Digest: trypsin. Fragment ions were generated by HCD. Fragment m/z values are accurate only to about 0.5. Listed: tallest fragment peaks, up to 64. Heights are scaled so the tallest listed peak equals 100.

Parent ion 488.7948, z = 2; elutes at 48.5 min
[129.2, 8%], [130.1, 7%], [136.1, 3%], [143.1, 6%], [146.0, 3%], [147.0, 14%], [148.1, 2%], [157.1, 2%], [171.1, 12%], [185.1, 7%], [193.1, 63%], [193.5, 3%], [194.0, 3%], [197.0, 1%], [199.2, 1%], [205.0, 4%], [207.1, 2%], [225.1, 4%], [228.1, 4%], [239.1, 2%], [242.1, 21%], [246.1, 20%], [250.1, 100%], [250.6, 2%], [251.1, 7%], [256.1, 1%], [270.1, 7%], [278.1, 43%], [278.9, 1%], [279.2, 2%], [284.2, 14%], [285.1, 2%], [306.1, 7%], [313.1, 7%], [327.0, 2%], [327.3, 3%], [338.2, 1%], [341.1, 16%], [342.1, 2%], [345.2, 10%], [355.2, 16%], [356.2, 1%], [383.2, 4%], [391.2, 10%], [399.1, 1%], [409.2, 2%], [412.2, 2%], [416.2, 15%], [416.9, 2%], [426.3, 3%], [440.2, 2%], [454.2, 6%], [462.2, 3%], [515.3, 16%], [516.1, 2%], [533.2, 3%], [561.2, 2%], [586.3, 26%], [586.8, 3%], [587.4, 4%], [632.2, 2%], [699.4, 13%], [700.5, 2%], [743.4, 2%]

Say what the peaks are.
147.0,y1 +K
246.1,y2 +V
416.2,y4 +GL
515.3,y5 +V
586.3,y6 +A
391.2,b3 +YLN
462.2,b4 +A
228.1,y2-H2O
341.1,y3-H2O
516.1,y5 isotope

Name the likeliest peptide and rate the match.
YLNAVGLVK (fairly high); YNLAVGLVK (very low)
The order of two neighbouring residues is in doubt.

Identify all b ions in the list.
b3 and b4.

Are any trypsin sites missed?
No, none.

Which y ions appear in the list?
y1, y2, y4, y5 and y6.

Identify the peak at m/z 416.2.
The signal at m/z 416.2 is annotated y4: the last 4 residues (GLVK), charge 1+.